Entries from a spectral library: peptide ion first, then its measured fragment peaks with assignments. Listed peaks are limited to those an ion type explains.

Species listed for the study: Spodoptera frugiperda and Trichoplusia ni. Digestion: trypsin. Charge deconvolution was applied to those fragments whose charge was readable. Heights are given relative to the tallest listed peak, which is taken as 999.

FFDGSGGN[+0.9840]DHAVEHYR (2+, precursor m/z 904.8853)
120.0807 596 imm. F
175.1201 102 y1
267.1491 416 a2
295.1464 107 b2
338.1827 192 y2
475.2416 194 y3
604.2850 492 y4
628.2778 201 y11^2
691.2979 125 y13-H2O^2
700.3076 192 y13^2
703.3523 190 y5
774.3923 481 y6
831.3524 163 y15^2
896.3876 124 p-NH3^2
911.4603 999 y7
1026.4679 483 y8
1088.4104 131 b11-H2O
1141.5101 207 y9
1198.5208 153 y10
1255.5538 162 y11
1514.6296 357 y14
Estimated confidence: very strong

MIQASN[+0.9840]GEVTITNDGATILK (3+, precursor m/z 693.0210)
129.1022 99 y1-H2O
130.0862 33 y1-NH3
147.1125 120 y1
187.0713 36 int. GE
187.1446 157 y3^2
201.1235 91 int. VT
215.1393 78 int. TI
217.1371 363 a2
227.1752 31 int. IL
229.1195 80 int. EV
245.1322 109 b2
260.1980 132 y2
373.1901 156 b3
373.2819 36 y3
389.1323 35 int. SN[+0.9840]GE
474.3302 101 y4
513.2554 450 b5-H2O
531.2643 38 b5
602.3878 212 y6
646.2886 37 b6
679.3730 31 y13-NH3^2
703.3134 33 b7
717.4189 145 y7
831.4576 290 y8
931.4175 49 b9
932.5065 999 y9
1014.4670 94 b10-H2O
1146.6412 205 y11
Estimated confidence: very strong